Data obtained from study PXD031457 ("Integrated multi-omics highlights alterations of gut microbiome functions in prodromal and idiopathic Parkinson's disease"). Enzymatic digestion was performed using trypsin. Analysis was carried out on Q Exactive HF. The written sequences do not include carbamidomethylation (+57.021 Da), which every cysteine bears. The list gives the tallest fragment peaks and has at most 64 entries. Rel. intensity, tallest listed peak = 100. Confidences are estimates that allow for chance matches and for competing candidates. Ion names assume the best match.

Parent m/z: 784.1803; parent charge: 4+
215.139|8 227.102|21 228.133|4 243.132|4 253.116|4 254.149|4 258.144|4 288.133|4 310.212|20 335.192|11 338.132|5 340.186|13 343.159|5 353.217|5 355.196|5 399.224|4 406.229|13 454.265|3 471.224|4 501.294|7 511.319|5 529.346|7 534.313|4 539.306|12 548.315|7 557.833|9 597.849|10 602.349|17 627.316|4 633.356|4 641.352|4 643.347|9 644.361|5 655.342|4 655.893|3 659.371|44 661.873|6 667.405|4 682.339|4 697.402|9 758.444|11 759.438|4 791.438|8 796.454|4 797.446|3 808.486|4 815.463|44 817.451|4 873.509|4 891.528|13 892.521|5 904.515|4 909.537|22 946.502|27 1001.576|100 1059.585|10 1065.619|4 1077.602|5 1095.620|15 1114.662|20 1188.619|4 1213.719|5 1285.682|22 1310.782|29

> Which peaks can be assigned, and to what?
659.37 y(7), 815.46 y(9), 946.50 y(10), 909.54 b(9), 1285.68 y(13), 227.10 internal EP, 602.35 y(6), 1095.62 b(10), 406.23 y(4), 891.53 b(9)-H2O, 340.19 internal PEI, 539.31 b(10)-H2O(2+), 758.44 y(8), 335.19 y(3), 597.85 b(11)(2+), 1059.59 y(11), 697.40 b(14)(2+), 643.35 y(13)(2+), 215.14 a(2), 548.32 b(10)(2+), 661.87 b(13)(2+), 1077.60 b(10)-H2O, 343.16 internal GGVE, 355.20 internal PVAS, 353.22 internal VGPV, 892.52 b(9)-NH3, 254.15 internal VGP, 228.13 internal VAG, 471.22 internal PEIM, 627.32 internal PEIMGV, 258.14 internal VAS, 633.36 b(12)(2+), 808.49 b(8), 1188.62 y(12), 641.35 y(7)-H2O, 399.22 b(4), 243.13 b(2), 288.13 internal TW, 797.45 y(9)-H2O

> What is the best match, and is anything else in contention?
ELGVKPLATWVAGALGGVEPEIMGVGPVASTK
Confidence: high, 99%

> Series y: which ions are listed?
y3, y4, y6, y7, y8, y9, y10, y11, y12 and y13.

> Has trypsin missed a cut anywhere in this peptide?
Zero.

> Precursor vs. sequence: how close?
Using the theoretical m/z of 784.1796, one obtains an error of +0.9 ppm.